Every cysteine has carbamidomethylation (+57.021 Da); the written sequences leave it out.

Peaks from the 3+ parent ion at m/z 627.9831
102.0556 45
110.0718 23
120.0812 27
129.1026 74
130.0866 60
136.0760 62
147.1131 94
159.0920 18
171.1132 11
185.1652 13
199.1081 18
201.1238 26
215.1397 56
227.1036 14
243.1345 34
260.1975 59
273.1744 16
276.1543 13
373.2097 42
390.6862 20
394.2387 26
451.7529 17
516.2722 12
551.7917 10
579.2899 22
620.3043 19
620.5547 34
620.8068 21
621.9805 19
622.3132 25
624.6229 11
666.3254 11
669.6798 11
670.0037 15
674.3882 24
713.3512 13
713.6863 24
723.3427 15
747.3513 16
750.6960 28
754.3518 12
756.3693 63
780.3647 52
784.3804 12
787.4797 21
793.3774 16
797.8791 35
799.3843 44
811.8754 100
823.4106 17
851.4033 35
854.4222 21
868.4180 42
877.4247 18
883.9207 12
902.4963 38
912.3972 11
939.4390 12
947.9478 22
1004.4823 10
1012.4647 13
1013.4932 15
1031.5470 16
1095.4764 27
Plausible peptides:
* SRTAYSGGAEDLERELK (prob. 99%)
Modifications: none | Theoretical neutral mass: 1880.9228 Da | Precursor error: +2.5 ppm | Matched intensity: 59% | Cleavages seen: 12 of 16 | From protein: RNA-binding motif protein, X-linked 2 (RBMX2, Q9Y388) | Protein's organism: Homo sapiens | Order not fixed by the main ion series: S1-Y5
Interpreted peaks:
811.8754  b(15)++
147.1131  y(1)
129.1026  y(1)-H2O
136.0760  imm. Y
130.0866  y(1)-NH3
260.1975  y(2)
215.1397  int. LE-CO
780.3647  b(8)
102.0556  imm. E
868.4180  b(16)++
902.4963  y(7)
851.4033  b(9)
243.1345  int. LE
1095.4764  b(11)
394.2387  y(6)++
622.3132  precursor-NH3+++
674.3882  y(5)
579.2899  b(5)
390.6862  b(8)++
621.9805  precursor-H2O+++
451.7529  y(7)++
823.4106  a(9)
747.3513  b(14)++
1031.5470  y(8)
273.1744  y(4)++
723.3427  b(7)
516.2722  y(8)++
666.3254  b(6)
551.7917  y(9)++

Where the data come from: The sample material stems from Homo sapiens. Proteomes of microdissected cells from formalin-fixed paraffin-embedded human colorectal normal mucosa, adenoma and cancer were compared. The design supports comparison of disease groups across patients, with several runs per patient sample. Sample conditions: material: colorectal tissue, microdissected cells (FFPE); clinical group: cancer. Proteins were subjected to digestion with trypsin. Spectra were acquired by HCD fragmentation.